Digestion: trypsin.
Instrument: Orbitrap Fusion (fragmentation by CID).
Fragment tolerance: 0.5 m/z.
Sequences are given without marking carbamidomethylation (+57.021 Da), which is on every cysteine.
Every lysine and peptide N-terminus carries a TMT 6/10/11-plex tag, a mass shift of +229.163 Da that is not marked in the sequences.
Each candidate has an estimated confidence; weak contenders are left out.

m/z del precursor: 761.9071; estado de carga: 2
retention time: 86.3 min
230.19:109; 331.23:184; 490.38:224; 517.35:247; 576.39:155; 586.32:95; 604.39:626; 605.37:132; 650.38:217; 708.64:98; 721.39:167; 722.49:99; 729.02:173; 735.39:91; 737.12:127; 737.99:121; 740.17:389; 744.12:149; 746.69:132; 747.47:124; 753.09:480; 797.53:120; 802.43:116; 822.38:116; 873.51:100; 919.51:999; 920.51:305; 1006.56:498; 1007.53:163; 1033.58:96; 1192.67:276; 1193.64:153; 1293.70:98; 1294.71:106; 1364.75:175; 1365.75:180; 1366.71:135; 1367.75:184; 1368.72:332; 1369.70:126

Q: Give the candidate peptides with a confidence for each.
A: TWSPTACGGK, probability 99%

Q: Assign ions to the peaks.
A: 331.23 b1 | 490.38 y3 | 517.35 b2 | 576.39 a3 | 586.32 b3-H2O | 604.39 b3 | 605.37 b3 13C | 650.38 y4 | 721.39 y5 | 722.49 y5 13C | 753.09 prec-H2O 2+ | 802.43 b5 | 822.38 y6 | 873.51 b6 | 919.51 y7 | 920.51 y7 13C | 1006.56 y8 | 1007.53 y8 13C | 1033.58 b7 | 1192.67 y9 | 1193.64 y9 13C

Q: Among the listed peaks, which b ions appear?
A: b1, b2, b3, b5, b6 and b7.

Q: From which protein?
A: SH2 domain-containing adapter protein B (SHB, Q15464), residues 209 to 218.